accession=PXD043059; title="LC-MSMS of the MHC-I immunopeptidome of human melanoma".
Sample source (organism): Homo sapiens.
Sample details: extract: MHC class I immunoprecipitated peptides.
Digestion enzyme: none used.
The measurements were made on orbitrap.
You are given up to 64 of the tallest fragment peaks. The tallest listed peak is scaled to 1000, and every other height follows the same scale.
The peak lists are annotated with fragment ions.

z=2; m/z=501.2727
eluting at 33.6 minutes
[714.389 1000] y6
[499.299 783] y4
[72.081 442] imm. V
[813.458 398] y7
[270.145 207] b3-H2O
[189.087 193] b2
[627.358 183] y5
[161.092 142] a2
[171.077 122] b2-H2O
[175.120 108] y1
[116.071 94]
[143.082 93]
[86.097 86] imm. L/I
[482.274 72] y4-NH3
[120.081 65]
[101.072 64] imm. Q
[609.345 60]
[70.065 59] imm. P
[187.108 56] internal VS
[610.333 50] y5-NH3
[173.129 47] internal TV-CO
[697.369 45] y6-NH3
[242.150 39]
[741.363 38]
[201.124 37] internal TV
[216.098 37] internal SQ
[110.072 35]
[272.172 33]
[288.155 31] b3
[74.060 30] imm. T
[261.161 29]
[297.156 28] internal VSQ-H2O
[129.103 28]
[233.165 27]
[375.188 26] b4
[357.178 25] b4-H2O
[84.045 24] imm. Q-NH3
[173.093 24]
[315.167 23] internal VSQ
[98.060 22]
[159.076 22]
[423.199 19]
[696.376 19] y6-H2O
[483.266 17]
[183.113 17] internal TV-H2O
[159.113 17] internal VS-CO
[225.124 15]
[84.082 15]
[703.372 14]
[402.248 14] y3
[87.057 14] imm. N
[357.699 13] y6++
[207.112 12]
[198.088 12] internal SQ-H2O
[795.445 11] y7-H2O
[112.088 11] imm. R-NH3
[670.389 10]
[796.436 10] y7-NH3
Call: STVSQPNLR 0.99
Modified residues: none; Formula: C41H72N14O15; Monoisotopic mass: 1000.5302 Da; Mass error: +0.7 ppm; Share of listed intensity explained: 86%; Bond coverage: 6 of 8; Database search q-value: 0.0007; Neutral mass: 1000.531 Da